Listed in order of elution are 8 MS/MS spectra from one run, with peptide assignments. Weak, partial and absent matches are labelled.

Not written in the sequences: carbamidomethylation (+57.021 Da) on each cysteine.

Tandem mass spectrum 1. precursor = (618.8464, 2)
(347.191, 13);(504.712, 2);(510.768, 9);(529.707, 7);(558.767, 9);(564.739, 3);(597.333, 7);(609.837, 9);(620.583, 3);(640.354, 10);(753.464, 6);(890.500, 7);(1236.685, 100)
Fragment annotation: y3 347.191; y5 597.333; precursor-H2O²⁺ 609.837; b6 640.354; b8 890.500; precursor 1236.685
Interpretation: IRGNAQHIAEK [60%]; else something else [40%]

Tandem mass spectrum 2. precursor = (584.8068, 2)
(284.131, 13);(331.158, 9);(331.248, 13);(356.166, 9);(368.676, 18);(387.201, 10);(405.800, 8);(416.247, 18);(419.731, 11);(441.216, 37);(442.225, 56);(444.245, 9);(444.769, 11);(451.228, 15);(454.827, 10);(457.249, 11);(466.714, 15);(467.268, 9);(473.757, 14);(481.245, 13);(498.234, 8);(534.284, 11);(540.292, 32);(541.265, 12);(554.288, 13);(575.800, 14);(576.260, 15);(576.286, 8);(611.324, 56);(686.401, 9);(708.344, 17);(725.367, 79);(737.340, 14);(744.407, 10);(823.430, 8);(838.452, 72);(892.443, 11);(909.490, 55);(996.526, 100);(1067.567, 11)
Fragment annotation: b4 331.158; a5 416.247; y7²⁺ 419.731; y3 441.216; b5 444.245; y10²⁺ 534.284; y4 540.292; b6-NH3 541.265; precursor-H2O²⁺ 575.800; precursor-NH3²⁺ 576.286; y5 611.324; y6-NH3 708.344; y6 725.367; y7 838.452; y8 909.490; y9 996.526; y10 1067.567
Interpretation: TASALNAVHER [99%]
Monoisotopic mass: 1167.5996 Da
Cleavages seen: 8 of 10
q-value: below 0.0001
Organism: Brucella abortus

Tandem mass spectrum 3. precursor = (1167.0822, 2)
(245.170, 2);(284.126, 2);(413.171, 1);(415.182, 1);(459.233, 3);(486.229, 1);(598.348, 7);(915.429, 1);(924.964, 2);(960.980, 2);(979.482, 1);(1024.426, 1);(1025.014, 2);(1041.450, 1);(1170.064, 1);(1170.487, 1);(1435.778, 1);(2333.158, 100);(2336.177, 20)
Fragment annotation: b4 415.182; b5 486.229; y5 598.348; y14 1435.778; precursor 2333.158
Interpretation: AVDEAPADEAAAPAEEVVPEKPK [60%]; else something else [40%]

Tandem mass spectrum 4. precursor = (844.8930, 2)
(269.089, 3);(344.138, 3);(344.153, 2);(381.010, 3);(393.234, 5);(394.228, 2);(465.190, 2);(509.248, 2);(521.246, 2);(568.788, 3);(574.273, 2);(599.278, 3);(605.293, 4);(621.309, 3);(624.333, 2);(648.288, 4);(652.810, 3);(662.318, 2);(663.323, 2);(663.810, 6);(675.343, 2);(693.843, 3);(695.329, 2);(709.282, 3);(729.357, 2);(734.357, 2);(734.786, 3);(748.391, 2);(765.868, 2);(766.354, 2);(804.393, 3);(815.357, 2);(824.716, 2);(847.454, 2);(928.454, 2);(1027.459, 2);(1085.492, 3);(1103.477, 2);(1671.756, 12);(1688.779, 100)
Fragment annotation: y9²⁺ 521.246; y10-H2O²⁺ 568.788; y5 605.293; b7 648.288; y6 662.318; y12²⁺ 663.810; y14²⁺ 765.868; b10 1027.459; precursor 1688.779
Interpretation: ASGFGDLNQHGPDAFR [90%]
Monoisotopic mass: 1687.7703 Da
Cleavages seen: 5 of 15
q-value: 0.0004
Organism: Brucella abortus

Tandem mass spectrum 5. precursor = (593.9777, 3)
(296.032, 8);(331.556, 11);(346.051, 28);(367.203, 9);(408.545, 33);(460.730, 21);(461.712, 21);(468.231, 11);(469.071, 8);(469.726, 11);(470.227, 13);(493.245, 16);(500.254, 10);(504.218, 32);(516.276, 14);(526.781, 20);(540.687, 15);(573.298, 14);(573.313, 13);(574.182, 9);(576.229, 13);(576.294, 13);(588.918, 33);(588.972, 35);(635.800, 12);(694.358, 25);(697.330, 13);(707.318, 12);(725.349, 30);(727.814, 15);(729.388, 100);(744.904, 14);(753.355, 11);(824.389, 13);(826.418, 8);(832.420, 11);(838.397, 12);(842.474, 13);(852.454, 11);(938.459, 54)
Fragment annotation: b10-H2O²⁺ 460.730; b10²⁺ 469.726; b10²⁺+i 470.227; b6 493.245; y5 516.276; y6 573.298; b7-H2O 576.294; b8-H2O 707.318; b8 725.349; y8 729.388; y17²⁺ 826.418; y9 842.474; b10 938.459
Interpretation: AGHGGITMVNIGVGPSNAK [90%]
Monoisotopic mass: 1778.9098 Da
Cleavages seen: 7 of 18
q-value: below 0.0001
Organism: Brucella abortus

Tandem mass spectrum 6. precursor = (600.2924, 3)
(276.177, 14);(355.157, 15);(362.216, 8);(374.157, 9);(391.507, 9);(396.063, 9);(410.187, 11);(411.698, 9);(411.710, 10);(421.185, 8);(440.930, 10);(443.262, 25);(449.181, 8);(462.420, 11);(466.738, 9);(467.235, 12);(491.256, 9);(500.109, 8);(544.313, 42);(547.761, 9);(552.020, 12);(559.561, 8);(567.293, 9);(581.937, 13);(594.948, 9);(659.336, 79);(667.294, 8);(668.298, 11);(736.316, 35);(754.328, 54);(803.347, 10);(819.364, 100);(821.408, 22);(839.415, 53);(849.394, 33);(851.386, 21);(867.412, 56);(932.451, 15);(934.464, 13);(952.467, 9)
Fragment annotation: y8²⁺ 410.187; y5 443.262; y6 544.313; y7 659.336; b6 667.294; b7-H2O 736.316; b7 754.328; y8 819.364; a8 839.415; b8-H2O 849.394; b8 867.412; y9 932.451
Interpretation: SQHGAWSILCDTPAGAK [90%]
Monoisotopic mass: 1797.8468 Da
Cleavages seen: 7 of 16
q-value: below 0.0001
Organism: Brucella abortus

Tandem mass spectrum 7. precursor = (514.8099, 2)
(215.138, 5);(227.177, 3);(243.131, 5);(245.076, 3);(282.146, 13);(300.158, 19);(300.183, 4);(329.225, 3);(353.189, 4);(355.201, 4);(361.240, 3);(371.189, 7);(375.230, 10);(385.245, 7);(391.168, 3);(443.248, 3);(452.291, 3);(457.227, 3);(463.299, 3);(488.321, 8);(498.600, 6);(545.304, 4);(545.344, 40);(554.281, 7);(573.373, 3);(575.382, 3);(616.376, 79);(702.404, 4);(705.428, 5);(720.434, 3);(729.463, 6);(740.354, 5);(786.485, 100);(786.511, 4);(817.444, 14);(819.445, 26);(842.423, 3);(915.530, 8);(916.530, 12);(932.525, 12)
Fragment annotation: a2 215.138; b2 243.131; b3-H2O 282.146; b3 300.158; y6-NH3²⁺ 300.183; y3 375.230; y4 488.321; y5 545.344; y6 616.376; y7 729.463; y8 786.485; y9 915.530
Interpretation: LEGIAGIVTR [99%]
Monoisotopic mass: 1027.6026 Da
Cleavages seen: 7 of 9
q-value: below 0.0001
Organism: Brucella abortus

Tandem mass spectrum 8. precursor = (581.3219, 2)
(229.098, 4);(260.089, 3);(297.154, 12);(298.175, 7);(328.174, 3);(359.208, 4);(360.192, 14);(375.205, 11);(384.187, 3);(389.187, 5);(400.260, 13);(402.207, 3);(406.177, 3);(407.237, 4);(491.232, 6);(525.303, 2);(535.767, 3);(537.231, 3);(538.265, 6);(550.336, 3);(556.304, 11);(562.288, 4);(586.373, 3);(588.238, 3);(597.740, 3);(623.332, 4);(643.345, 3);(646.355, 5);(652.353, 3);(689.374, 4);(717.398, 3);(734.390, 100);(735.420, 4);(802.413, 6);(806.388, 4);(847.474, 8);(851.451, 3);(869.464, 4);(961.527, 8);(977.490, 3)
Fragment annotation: b3-H2O 297.154; int(PVY) 360.192; y3 375.205; int(PVYM) 491.232; b5 525.303; y4 538.265; y6 734.390; y7 847.474; y8 961.527
Interpretation: LSNIPVYMPK [99%]
Monoisotopic mass: 1160.6264 Da
Cleavages seen: 6 of 9
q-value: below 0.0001
Organism: Brucella abortus

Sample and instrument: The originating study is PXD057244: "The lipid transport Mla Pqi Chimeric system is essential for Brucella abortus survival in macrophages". Sample species: Brucella abortus. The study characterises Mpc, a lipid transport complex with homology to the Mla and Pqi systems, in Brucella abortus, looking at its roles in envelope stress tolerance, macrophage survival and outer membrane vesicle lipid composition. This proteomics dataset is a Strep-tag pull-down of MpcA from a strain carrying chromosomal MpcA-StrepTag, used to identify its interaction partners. Experimental condition: material: cell lysate; extract: Strep-tag affinity pull-down of MpcA (MagStrep XT beads). Digestion protease: trypsin. The peptides were measured on timsTOF Pro.